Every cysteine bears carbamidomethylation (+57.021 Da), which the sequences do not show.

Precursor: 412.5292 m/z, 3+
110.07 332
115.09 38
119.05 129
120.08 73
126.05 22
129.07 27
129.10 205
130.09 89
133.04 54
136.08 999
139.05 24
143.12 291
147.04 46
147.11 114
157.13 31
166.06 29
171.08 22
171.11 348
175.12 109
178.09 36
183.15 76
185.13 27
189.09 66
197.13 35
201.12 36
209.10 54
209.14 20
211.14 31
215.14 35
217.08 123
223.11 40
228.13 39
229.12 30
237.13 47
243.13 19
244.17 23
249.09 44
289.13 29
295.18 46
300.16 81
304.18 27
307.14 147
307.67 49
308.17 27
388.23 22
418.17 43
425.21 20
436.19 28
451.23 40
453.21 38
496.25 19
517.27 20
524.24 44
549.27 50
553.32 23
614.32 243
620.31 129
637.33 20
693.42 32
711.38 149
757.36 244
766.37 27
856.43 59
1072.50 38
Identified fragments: y1 (147.11), y2 (307.14), y3 (436.19), y4 (549.27), y5 (620.31), y6 (757.36), y7 (856.43), y9 (1072.50), y1-H2O (129.10), y1-NH3 (130.09), y2-H2O (289.13), y3-H2O (418.17), a2 (223.11), internal AL-CO (157.13), internal AL (185.13), internal SE-CO (189.09), internal EV-CO (201.12), internal HA (209.10), internal VH-CO (209.14), internal LE-CO (215.14), internal SE (217.08), internal EV (229.12), internal VH (237.13), internal LE (243.13), internal HALE (451.23), internal SEVH (453.21), imm H (110.07), imm C(cam) (133.04), imm Y (136.08)
Putative peptide: YSEVHALECK, near certain, 99%
Mods: only the fixed ones; Molecular formula: C53H82N14O18S; Error: +0.4 ppm; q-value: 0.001; Precursor neutral mass: 1234.566 Da; Termini: one end was not made by the enzyme; Order not fixed by the main ion series: S2-E3

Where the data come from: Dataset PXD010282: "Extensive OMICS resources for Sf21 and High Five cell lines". The study's record names Spodoptera frugiperda and Trichoplusia ni. Conditions of this sample: strain: Sf21; material: cells; extract: tryptic peptides, high pH reversed-phase prefractionated; method: MaxQuant Andromeda peak list, HCD FTMS. The digestion used trypsin. Charge deconvolution was applied to those fragments whose charge was readable.